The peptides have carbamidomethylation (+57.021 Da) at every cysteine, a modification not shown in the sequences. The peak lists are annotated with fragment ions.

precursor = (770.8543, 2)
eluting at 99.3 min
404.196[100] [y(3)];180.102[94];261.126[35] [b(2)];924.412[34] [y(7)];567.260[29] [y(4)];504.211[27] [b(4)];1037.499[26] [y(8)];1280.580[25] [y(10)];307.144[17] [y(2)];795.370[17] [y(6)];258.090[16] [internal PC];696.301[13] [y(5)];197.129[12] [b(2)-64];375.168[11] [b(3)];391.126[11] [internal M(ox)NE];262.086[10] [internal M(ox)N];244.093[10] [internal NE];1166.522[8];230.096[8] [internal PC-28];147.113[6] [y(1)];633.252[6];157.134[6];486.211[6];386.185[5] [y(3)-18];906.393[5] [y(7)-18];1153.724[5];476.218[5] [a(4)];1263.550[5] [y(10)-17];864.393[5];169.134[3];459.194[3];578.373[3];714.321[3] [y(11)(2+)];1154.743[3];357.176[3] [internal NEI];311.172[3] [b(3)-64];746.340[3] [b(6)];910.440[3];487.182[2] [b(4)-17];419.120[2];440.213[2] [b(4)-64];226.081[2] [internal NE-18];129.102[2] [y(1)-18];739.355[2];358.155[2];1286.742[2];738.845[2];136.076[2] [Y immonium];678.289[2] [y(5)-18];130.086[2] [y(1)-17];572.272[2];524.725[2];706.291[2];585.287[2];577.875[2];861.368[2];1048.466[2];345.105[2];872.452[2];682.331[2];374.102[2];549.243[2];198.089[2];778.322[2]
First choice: IM(ox)NEIEVEYPCK
Assignment confidence: confident
Neutral mass: 1539.694 Da
Order not fixed by the main ion series: none

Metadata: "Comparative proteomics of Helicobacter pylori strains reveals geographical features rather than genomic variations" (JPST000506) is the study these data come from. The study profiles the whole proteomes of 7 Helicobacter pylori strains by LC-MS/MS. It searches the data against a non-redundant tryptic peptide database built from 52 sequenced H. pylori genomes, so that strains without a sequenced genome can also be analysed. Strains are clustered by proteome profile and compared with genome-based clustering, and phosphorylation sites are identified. Proteolytic enzyme: trypsin.